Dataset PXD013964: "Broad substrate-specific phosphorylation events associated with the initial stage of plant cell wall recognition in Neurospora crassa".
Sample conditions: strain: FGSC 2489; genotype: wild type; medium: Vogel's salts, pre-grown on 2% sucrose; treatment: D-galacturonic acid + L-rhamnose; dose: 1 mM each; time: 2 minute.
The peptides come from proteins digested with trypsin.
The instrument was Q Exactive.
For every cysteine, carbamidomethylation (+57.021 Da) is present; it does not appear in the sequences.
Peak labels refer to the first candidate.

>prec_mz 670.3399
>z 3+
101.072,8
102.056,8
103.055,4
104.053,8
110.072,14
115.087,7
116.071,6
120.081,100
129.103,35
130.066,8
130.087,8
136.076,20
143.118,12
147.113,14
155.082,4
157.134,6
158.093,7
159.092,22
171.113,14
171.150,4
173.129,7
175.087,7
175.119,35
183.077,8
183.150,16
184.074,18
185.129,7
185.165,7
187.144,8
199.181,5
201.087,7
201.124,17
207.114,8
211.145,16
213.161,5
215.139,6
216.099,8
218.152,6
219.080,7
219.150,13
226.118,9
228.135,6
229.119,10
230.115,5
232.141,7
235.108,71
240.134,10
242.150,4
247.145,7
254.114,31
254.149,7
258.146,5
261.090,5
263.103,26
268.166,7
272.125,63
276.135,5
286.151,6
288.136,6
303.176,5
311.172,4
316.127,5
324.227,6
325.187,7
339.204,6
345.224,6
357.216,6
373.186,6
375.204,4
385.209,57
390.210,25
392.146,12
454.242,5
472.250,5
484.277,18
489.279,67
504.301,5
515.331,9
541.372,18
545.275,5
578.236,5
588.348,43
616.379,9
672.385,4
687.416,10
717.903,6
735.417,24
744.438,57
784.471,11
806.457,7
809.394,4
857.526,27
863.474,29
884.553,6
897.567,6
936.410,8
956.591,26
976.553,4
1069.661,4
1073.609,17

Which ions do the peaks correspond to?
y1 +R = 175.119, y2 +Q = 303.176, y3 +S = 390.210, y4 +V = 489.279, y5 +V = 588.348, y6 +F = 735.417, y7 +A = 806.457, y8 +G = 863.474, y9 +L = 976.553, y10 +P = 1073.609, b2 +DF = 263.103, b3 +E = 392.146, b7 = 936.410, y1-NH3 = 158.093, y2-NH3 = 286.151, y3-NH3 = 373.186, y4-NH3 = 472.250, a2 = 235.108, LGA internal = 242.150, PLG internal = 268.166, GAF internal = 276.135, PLGA internal = 339.204, GAFV internal = 375.204, WEKT internal = 545.275, Imm-Q = 101.072, Imm-E = 102.056, Imm-F = 120.081, Imm-W = 159.092

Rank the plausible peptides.
DFEWEKTPLGAFVVSQR
Estimated confidence: 0.99